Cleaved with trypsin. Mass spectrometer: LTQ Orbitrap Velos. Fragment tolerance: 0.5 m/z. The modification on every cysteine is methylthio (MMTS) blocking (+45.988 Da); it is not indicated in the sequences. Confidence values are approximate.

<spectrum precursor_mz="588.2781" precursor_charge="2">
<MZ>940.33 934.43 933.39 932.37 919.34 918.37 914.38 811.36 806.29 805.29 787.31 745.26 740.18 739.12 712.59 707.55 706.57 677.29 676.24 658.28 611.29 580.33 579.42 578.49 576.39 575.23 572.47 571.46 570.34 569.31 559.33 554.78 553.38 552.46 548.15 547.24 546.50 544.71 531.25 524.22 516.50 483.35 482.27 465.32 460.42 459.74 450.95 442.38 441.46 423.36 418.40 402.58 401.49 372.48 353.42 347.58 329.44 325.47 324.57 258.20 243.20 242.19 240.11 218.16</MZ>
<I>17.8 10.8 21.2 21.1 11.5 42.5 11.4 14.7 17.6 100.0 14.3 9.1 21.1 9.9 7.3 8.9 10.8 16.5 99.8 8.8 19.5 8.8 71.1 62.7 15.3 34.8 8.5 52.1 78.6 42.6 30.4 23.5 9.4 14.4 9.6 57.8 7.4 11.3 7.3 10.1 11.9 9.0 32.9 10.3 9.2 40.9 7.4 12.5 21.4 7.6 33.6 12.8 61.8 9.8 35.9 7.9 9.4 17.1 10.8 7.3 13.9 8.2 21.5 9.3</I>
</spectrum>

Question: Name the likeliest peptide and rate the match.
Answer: EQIEEEAEAK
Confidence: 99%

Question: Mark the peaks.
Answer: 218.16 = y2, 547.24 = y5, 676.24 = y6, 805.29 = y7, 918.37 = y8, 459.74 = y8^2, 258.20 = b2, 658.28 = y6-H2O, 787.31 = y7-H2O, 240.11 = b2-H2O, 611.29 = b5-H2O, 740.18 = b6-H2O, 811.36 = b7-H2O, 940.33 = b8-H2O, 579.42 = precursor-H2O^2, 548.15 = y5 iso1, 677.29 = y6 iso1, 806.29 = y7 iso1, 919.34 = y8 iso1

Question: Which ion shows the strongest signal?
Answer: m/z 805.29 is assigned as y7, that is, the last 7 residues (EEEAEAK), charge 1+.